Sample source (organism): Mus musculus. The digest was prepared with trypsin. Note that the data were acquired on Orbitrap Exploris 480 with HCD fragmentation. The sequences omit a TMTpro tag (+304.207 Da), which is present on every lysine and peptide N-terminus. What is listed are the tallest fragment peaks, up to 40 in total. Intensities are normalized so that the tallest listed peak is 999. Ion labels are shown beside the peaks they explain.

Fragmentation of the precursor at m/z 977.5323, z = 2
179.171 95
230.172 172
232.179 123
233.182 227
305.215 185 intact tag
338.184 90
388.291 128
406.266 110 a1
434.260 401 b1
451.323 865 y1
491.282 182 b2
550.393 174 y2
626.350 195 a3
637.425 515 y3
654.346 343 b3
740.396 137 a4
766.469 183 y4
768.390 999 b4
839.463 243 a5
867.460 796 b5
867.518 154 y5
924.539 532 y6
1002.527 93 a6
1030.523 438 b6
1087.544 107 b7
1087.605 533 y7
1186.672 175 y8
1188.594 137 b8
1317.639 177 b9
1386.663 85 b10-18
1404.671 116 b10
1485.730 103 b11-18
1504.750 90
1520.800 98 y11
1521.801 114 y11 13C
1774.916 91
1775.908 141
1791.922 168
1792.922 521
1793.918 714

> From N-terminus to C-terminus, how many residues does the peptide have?
12 residues.

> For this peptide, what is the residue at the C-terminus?
Lysine [K].

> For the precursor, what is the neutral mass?
Subtract 1.00728 from the m/z and multiply the result by 2: 1953.050 Da.

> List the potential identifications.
{"EGYNVYGTESVK": "99%"}

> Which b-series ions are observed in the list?
b1, b2, b3, b4, b5, b6, b7, b8, b9 and b10.